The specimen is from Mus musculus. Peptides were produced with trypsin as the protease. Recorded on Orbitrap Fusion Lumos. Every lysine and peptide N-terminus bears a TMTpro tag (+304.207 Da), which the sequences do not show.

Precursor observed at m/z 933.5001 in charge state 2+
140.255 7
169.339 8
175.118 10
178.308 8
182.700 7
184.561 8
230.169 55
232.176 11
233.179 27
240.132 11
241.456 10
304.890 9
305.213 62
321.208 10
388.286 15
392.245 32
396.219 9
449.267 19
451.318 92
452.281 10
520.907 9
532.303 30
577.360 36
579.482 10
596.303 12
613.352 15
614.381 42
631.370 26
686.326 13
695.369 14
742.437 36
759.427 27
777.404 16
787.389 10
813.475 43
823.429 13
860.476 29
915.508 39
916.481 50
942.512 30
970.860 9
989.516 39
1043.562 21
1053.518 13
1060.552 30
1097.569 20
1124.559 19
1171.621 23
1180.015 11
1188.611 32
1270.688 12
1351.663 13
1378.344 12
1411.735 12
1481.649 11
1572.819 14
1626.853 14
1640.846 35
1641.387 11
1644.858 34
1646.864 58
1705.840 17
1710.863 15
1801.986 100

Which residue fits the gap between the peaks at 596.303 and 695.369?
The match is valine (V): gap 99.066, residue mass 99.068.

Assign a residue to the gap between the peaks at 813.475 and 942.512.
That is a gap of 129.037, so it matches glutamate (E) (residue mass 129.043).

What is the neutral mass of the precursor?
Take the m/z, subtract 1.00728, multiply what remains by 2, and you get 1864.986 Da.

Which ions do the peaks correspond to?
451.318: y1 | 614.381: y2 | 742.437: y3 | 813.475: y4 | 942.512: y5 | 1043.562: y6 | 1171.621: y7 | 1270.688: y8 | 392.245: b1 | 449.267: b2 | 596.303: b3 | 695.369: b4 | 823.429: b5 | 1053.518: b7 | 1124.559: b8 | 532.303: b3-CH4SO | 631.370: b4-CH4SO | 759.427: b5-CH4SO | 860.476: b6-CH4SO | 989.516: b7-CH4SO | 1060.552: b8-CH4SO | 1188.611: b9-CH4SO | 305.213: tag ion

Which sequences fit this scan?
SGM[+15.9949]VQTEAQYK 99%

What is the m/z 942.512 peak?
What appears at m/z 942.512 is y5, namely the last 5 residues (EAQYK), charge 1+.